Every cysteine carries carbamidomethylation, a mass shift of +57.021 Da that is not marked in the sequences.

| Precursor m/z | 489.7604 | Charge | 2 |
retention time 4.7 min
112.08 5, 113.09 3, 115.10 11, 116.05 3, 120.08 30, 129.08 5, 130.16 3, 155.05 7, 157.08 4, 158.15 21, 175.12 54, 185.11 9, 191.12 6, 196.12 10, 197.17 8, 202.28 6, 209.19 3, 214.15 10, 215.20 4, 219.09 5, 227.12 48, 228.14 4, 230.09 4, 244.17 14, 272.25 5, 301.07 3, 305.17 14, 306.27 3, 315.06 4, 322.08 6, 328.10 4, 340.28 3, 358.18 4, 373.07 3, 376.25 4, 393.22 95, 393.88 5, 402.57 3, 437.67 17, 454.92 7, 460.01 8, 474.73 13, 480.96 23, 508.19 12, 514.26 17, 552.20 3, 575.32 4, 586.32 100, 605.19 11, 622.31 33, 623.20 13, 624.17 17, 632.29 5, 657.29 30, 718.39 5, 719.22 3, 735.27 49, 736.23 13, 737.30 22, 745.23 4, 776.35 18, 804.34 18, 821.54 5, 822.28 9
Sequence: SRINDAFR
Probability correct: 99%
Theoretical neutral mass: 977.5043 Da
Error: +2.0 ppm
Cleavages seen: 6 of 7
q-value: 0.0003
Precursor neutral mass: 977.506 Da
Identified fragments:
- 120.08: imm. F
- 157.08: y(1)-H2O
- 158.15: y(1)-NH3
- 175.12: y(1)
- 227.12: b(2)-NH3
- 244.17: b(2)
- 305.17: y(2)-NH3
- 322.08: y(2)
- 340.28: b(3)-NH3
- 376.25: y(3)-NH3
- 393.22: y(3)
- 480.96: parent-H2O++
- 508.19: y(4)
- 586.32: b(5)
- 605.19: y(5)-NH3
- 622.31: y(5)
- 623.20: y(5) isotope
- 657.29: b(6)
- 718.39: y(6)-NH3
- 735.27: y(6)
- 736.23: y(6) isotope
- 804.34: b(7)

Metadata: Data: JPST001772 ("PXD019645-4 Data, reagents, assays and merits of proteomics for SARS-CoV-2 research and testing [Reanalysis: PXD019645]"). Digestion enzyme: trypsin. Measured on Orbitrap Fusion Lumos. Fragments were measured at unit resolution, so match them within 0.5 m/z.